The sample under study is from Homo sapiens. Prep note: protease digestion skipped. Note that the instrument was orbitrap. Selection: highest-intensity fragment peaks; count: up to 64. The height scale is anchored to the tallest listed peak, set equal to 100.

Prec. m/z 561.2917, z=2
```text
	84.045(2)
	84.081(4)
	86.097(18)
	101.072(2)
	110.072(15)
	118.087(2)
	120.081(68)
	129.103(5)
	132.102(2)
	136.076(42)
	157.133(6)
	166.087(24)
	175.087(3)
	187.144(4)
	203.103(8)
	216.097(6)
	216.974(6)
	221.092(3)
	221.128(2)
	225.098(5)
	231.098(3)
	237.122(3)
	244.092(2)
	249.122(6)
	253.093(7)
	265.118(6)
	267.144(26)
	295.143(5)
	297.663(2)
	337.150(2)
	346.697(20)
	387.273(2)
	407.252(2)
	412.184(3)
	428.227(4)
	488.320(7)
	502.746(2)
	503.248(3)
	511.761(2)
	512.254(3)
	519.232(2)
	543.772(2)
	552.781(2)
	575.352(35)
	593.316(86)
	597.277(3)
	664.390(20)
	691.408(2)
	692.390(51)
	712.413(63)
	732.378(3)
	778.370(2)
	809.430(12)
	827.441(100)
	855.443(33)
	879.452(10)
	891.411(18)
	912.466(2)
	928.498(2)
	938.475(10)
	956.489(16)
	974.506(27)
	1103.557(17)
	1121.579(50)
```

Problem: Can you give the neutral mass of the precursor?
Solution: Neutral mass: 1120.569 Da; formula: (m/z − 1.00728) × 2.

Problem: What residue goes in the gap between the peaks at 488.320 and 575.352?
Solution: Taking the difference yields 87.032, in agreement with serine (S), residue mass 87.032.

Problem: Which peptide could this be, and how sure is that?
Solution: FFDHSTRIV, 99%

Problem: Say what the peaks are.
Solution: 86.097 [Imm-L/I]; 110.072 [Imm-H]; 118.087 [y1+]; 120.081 [Imm-F]; 225.098 [internal HS]; 253.093 [internal DH]; 265.118 [b4-H2O++]; 267.144 [a2+]; 295.143 [b2+]; 387.273 [y3+]; 488.320 [y4+]; 502.746 [b8++]; 552.781 [parent-NH3++]; 575.352 [y5+]; 712.413 [y6+]; 809.430 [y7-H2O+]; 827.441 [y7+]; 891.411 [b7+]; 956.489 [y8-H2O+]; 974.506 [y8+]; 1121.579 [parent+]

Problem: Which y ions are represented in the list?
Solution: y1, y3, y4, y5, y6, y7 and y8.

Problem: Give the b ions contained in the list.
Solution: b2, b7 and b8.

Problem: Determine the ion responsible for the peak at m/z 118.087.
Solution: The signal at m/z 118.087 is annotated y1+: the last residue (V), charge 1+.

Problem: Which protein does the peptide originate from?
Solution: Cytoplasmic dynein 1 intermediate chain 2 (DYNC1I2, Q13409), residues 225 to 233.